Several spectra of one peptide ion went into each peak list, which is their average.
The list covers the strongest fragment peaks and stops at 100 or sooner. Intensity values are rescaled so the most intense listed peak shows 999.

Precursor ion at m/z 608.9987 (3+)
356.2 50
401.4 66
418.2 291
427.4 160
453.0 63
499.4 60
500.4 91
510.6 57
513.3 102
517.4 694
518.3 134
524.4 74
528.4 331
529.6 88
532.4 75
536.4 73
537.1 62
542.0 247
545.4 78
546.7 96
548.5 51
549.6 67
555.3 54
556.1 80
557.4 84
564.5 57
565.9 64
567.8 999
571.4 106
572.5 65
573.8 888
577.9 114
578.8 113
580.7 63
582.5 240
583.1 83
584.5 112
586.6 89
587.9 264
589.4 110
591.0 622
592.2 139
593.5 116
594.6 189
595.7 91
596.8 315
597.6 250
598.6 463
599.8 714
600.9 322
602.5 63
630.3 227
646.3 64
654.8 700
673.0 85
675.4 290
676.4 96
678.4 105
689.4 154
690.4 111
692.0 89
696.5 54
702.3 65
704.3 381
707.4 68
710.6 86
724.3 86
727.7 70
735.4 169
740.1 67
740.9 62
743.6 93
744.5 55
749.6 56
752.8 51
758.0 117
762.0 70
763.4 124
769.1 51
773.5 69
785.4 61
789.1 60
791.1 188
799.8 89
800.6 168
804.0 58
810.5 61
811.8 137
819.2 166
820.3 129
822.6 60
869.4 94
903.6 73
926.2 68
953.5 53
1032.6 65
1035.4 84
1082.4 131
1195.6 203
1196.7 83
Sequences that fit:
1) LLEPNSGSQVGLIVNER: 0.99
Formula: C78H133N23O27 | Theoretical neutral mass: 1823.9741 Da | Bonds covered: 7 of 16 | Source protein: Protein bcp1 (bcp1, O74907) | Residues: 129-145 | Species: Schizosaccharomyces pombe
Annotation:
418.2	y3
499.4	y4-H2O
500.4	y4-NH3
513.3	b10++
517.4	y4
518.3	y4 M+1
542.0	b11++
586.6	y11++
598.6	b12++
630.3	y12++ or y5
654.8	b13++
704.3	b14++
735.4	y14++
743.6	y6
744.5	y6 M+1
800.6	y7
1195.6	b12
1196.7	b12 M+1

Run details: The sample was obtained from Schizosaccharomyces pombe. Acquired with CID fragmentation. Low-resolution MS/MS; allow 0.5 m/z on fragment masses.